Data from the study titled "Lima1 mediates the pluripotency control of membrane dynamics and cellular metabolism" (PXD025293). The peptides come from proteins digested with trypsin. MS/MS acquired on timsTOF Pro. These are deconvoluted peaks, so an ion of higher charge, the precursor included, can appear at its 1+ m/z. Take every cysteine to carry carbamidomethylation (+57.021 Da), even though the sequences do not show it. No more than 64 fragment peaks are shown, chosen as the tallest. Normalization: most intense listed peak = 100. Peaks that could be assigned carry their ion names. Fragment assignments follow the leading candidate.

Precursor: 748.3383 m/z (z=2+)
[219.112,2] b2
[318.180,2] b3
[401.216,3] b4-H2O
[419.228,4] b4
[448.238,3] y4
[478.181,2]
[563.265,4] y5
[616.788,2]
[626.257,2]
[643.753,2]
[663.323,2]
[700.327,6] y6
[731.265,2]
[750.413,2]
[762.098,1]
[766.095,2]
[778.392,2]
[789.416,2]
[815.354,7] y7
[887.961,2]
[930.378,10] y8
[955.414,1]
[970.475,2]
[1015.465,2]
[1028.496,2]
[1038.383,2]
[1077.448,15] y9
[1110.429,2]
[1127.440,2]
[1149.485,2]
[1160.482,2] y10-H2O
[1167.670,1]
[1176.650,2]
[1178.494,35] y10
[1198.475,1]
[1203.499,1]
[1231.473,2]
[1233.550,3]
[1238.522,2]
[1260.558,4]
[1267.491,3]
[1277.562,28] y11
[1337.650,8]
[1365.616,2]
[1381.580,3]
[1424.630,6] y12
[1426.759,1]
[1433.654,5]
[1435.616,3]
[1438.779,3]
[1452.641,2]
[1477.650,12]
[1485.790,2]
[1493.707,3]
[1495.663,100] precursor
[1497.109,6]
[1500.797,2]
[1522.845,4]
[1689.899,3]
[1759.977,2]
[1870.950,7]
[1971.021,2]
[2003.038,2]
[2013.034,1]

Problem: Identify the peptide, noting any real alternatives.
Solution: AFVTFDDHDSVDK, near certain, 99%

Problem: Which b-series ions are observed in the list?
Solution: b2, b3 and b4.

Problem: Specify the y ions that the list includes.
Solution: y4, y5, y6, y7, y8, y9, y10, y11 and y12.

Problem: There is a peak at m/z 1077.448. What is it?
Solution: The peak at m/z 1077.448 belongs to y9, i.e. the last 9 residues (FDDHDSVDK), charge 1+.